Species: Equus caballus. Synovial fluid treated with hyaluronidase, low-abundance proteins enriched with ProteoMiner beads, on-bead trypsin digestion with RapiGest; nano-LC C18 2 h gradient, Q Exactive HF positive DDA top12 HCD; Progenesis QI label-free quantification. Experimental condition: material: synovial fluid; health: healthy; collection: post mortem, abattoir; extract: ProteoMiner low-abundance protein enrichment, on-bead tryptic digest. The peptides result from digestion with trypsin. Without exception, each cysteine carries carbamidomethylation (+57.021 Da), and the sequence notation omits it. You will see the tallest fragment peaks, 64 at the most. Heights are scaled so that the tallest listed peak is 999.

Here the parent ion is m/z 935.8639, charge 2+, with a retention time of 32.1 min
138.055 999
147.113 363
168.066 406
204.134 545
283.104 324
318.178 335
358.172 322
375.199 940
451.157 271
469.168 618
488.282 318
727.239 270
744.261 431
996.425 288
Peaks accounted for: 147.113 is y1, 204.134 is y2, 318.178 is y3, 375.199 is y4, 488.282 is y5, 996.425 is y9, 469.168 is b5, 744.261 is b7, 358.172 is y4-NH3, 451.157 is b5-H2O, 727.239 is b7-NH3
Suggested sequence: [Gln->pyro-Glu]-QGENGQM[Oxidation]MSCTCLGNGK
Reliability: moderate
Could also be: [Gln->pyro-Glu]-QGENGQMM[Oxidation]SCTCLGNGK - very weak
Source protein: Fibronectin (FN1, Q28377) | Position in protein: 2358-2374 | Protein's organism: Equus caballus | Neutral mass: 1869.713 Da